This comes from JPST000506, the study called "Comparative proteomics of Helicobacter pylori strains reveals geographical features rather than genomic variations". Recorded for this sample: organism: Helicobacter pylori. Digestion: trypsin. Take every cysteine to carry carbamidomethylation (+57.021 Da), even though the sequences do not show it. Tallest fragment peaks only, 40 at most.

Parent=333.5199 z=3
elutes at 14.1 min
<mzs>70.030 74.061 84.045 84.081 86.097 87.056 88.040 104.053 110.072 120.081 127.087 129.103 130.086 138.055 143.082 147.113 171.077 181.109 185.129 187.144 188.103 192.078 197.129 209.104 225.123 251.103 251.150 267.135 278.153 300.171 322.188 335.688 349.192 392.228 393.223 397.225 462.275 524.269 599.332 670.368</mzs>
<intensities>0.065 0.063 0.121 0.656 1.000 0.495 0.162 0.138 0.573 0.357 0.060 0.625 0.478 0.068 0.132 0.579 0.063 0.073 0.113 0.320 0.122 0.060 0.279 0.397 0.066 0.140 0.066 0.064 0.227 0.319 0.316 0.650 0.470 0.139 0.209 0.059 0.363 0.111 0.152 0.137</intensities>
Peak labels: 147.113 = y1 +K | 74.061 = y1++ | 278.153 = y2 +M | 349.192 = y3 +A | 462.275 = y4 +I | 599.332 = y5 +H | 300.171 = y5++ | 670.368 = y6 +A | 335.688 = y6++ | 392.228 = y7++ +L | 129.103 = y1-H2O | 130.086 = y1-NH3 | 87.056 = a1 | 188.103 = a2 | 181.109 = AH-CO internal | 185.129 = LA internal | 209.104 = AH internal | 251.150 = HI internal | 322.188 = LAH internal | 393.223 = AHIA internal | 84.081 = imm. K-NH3 | 86.097 = imm. L/I | 104.053 = imm. M | 110.072 = imm. H
Best hit: NTLAHIAMK - secure
Modified residues: none
Formula: C43H75N13O12S
Calculated monoisotopic mass: 997.5379 Da
Precursor mass error: -0.0 ppm
Bonds covered: 7 of 8
Precursor neutral mass: 997.538 Da
Order taken from the database: N1-T2